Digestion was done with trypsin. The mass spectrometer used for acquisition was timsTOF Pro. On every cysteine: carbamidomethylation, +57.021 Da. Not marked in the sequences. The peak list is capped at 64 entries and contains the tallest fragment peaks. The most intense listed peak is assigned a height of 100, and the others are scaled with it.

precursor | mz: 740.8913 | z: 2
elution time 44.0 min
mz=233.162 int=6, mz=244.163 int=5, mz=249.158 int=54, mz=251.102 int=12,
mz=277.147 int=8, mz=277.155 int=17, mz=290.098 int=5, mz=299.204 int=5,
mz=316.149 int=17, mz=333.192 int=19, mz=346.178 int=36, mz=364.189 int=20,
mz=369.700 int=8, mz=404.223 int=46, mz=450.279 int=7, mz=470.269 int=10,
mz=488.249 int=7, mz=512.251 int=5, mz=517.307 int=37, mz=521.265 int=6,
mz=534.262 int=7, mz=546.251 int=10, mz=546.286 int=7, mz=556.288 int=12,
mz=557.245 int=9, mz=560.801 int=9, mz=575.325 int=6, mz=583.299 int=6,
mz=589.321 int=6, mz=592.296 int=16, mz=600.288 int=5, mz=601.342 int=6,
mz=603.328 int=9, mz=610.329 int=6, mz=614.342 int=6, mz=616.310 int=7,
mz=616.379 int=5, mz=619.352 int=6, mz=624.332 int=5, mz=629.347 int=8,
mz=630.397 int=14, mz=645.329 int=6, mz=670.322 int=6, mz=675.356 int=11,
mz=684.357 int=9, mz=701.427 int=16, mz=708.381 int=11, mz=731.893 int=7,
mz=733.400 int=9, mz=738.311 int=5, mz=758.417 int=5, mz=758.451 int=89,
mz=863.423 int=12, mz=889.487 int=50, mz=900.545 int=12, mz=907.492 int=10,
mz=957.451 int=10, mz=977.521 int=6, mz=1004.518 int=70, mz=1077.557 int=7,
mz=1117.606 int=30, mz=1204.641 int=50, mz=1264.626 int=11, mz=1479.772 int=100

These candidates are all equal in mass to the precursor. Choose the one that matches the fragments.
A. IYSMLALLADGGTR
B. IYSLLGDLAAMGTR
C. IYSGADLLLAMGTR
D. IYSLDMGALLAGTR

D
Ion types: b and y; matched: 6 for A, 7 for B, 6 for C and 15 for D.

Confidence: 0.99
Ions assigned: 333.192 [y3]; 404.223 [y4]; 517.307 [y5]; 630.397 [y6]; 701.427 [y7]; 758.451 [y8]; 889.487 [y9]; 1004.518 [y10]; 1117.606 [y11]; 1204.641 [y12]; 684.357 [y13^2]; 277.155 [b2]; 364.189 [b3]; 592.296 [b5]; 1077.557 [b10]; 675.356 [y13-H2O^2]; 346.178 [b3-H2O]; 249.158 [a2]; 731.893 [precursor-H2O^2]; 251.102 [int. YS]; 316.149 [int. SLD]